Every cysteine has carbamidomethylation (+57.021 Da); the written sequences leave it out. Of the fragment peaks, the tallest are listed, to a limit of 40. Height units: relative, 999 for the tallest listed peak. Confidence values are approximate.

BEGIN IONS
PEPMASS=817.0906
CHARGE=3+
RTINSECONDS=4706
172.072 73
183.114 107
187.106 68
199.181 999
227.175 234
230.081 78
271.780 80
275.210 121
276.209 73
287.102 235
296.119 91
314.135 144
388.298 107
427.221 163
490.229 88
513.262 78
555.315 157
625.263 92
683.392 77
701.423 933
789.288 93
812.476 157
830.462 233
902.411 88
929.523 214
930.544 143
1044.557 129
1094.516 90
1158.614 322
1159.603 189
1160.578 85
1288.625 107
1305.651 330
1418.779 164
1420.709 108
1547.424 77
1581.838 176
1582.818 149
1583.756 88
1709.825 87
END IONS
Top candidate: LIDGNLNGAYLFNDVEPSELKK
Reliability: 0.99
PTMs: none
Precursor error: -1.5 ppm
Cleavages seen: 12 of 21
Protein match: Prephenate dehydratase (SPD_1197, A0A0H2ZNC6)
Protein's organism: Streptococcus pneumoniae
Precursor neutral mass: 2448.250 Da
Residues the ladder does not order: D3-N5, L6-A9, P17-E19
Matched peaks:
172.07 → internal GN
199.18 → a2
227.18 → b2
275.21 → y2
287.10 → internal DGN
314.14 → internal EPS
388.30 → y3
427.22 → internal PSEL
490.23 → internal LFND
513.26 → b5
555.32 → internal PSELK
701.42 → y6
830.46 → y7
929.52 → y8
1044.56 → y9
1158.61 → y10
1159.60 → y21-H2O^2+
1288.63 → y11-NH3
1305.65 → y11
1418.78 → y12
1581.84 → y13

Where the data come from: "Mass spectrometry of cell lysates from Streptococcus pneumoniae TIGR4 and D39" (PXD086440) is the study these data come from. Organisms in this study: Streptococcus pneumoniae TIGR4 and Streptococcus pneumoniae D39. Experimental condition: strain: TIGR4; genotype: wild type; material: cell lysate; extract: size-exclusion fractions 4-5, >10 kDa, SDS-PAGE band. Cleavage enzyme: trypsin. Analysis was carried out on Q Exactive HF.